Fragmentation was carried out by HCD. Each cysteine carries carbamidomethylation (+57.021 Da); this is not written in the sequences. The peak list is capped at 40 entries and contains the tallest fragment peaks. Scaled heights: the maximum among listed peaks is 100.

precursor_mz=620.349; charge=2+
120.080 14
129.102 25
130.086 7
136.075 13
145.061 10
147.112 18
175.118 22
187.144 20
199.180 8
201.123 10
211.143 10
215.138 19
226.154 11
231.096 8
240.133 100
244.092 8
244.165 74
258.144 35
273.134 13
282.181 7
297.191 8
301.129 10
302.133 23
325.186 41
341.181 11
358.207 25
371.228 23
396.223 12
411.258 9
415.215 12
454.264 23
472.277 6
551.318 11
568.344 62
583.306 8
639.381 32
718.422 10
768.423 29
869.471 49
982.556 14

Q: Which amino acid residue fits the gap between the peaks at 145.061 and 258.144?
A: Spacing 113.083 -> leucine or isoleucine (L/I), residue mass 113.084.

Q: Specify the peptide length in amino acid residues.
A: 11 residues.

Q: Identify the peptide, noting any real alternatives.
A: (carb)-TLLTEAPLNPK
Assignment confidence: 99%

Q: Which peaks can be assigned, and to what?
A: 240.133 is b2-H2O, 244.165 is y2, 568.344 is y5, 869.471 is y8, 325.186 is int PLN, 258.144 is b2, 639.381 is y6, 768.423 is y7, 358.207 is y3, 129.102 is y1-H2O, 302.133 is int TEA, 371.228 is b3, 454.264 is b4-H2O, 187.144 is int LT-CO, 215.138 is int LT, 147.112 is y1, 982.556 is y9, 396.223 is int APLN, 415.215 is int LTEA, 341.181 is y3-NH3, 226.154 is y2-H2O, 551.318 is y5-NH3, 211.143 is int PL, 145.061 is b1, 231.096 is int TE, 583.306 is b5-H2O, 130.086 is y1-NH3, 282.181 is int APL, 472.277 is b4